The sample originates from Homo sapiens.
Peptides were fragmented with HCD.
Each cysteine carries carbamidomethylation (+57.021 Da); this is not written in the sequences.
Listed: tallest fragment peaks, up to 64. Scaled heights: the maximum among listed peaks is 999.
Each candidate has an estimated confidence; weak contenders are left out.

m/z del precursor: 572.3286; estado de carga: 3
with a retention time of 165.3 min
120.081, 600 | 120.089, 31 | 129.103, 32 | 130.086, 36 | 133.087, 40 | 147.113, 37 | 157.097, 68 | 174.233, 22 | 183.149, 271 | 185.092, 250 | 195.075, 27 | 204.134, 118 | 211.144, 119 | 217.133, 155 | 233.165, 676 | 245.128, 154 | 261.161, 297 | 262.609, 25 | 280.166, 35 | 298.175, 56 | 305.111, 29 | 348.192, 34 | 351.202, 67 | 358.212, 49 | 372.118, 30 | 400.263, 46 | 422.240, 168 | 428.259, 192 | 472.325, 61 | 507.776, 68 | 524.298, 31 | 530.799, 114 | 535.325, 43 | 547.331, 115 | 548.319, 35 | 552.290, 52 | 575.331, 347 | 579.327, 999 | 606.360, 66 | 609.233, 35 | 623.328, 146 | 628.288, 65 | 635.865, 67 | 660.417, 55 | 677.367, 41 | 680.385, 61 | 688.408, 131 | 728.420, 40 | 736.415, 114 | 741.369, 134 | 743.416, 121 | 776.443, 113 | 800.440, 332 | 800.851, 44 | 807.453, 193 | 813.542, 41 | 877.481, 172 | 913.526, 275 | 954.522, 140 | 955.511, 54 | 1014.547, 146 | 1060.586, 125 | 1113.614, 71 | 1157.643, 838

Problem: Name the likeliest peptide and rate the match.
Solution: IFSPIPFLGHAIAFGK
Probability: 0.99
Could also be: none close

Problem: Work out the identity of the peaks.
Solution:
ion	m/z
imm(F)	120.08
y1-H2O+	129.10
y1-NH3+	130.09
y1+	147.11
int(SP-CO)	157.10
int(PI-CO)	183.15
int(SP)	185.09
y2+	204.13
int(PI)	211.14
int(PF-CO)	217.13
a2+	233.17
int(PF)	245.13
b2+	261.16
int(SPI-H2O)	280.17
int(SPI)	298.18
b3+	348.19
y3+	351.20
int(IPF)	358.21
y4+	422.24
y10++	530.80
y5+	535.33
int(PFLGH)	552.29
y11++	579.33
y6+	606.36
int(PFLGHA)	623.33
y12++	635.87
y7+	743.42
y8+	800.44
y9+	913.53
y10+	1060.59
y11+	1157.64

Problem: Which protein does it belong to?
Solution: Lanosterol 14-alpha demethylase (CYP51A1, Q16850), residues 70 to 85.

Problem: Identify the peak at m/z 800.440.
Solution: The ion y8+ gives the peak at m/z 800.440; it corresponds to the last 8 residues (GHAIAFGK), charge 1+.